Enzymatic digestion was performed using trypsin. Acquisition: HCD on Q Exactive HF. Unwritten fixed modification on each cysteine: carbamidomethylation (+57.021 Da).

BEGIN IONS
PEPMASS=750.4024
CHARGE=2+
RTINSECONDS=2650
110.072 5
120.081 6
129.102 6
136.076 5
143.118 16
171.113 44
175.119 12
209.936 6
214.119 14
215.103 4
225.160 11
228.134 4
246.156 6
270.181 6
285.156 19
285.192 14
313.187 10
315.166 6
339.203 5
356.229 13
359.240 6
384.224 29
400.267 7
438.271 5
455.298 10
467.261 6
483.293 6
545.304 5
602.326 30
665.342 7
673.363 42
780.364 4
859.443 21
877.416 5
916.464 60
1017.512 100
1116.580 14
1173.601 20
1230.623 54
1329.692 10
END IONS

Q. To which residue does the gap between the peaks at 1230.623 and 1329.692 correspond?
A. The interval measures 99.069 and matches valine (V), residue mass 99.068.

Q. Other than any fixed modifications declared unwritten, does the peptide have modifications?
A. None to report.

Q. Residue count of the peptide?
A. Its length is 16 residues.

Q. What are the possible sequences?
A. VAVGGVTGWAGGELAR
Match probability: 99%
Not ruled out: nothing close

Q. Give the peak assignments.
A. 175.119 y1, 246.156 y2, 359.240 y3, 545.304 y5, 602.326 y6, 673.363 y7, 859.443 y8, 916.464 y9, 1017.512 y10, 1116.580 y11, 1173.601 y12, 1230.623 y13, 1329.692 y14, 171.113 b2, 270.181 b3, 384.224 b5, 483.293 b6, 143.118 a2, 356.229 a5, 455.298 a6, 214.119 int(VGG), 228.134 int(AVG), 285.156 int(AVGG), 313.187 int(VGGV), 315.166 int(GGVT)

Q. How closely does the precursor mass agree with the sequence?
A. Error in ppm: +0.7 (calculated m/z 750.4019).

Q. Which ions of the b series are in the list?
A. b2, b3, b5 and b6.

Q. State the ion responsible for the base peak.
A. mz=1017.512; ion=y10; description=the last 10 residues (TGWAGGELAR), charge 1+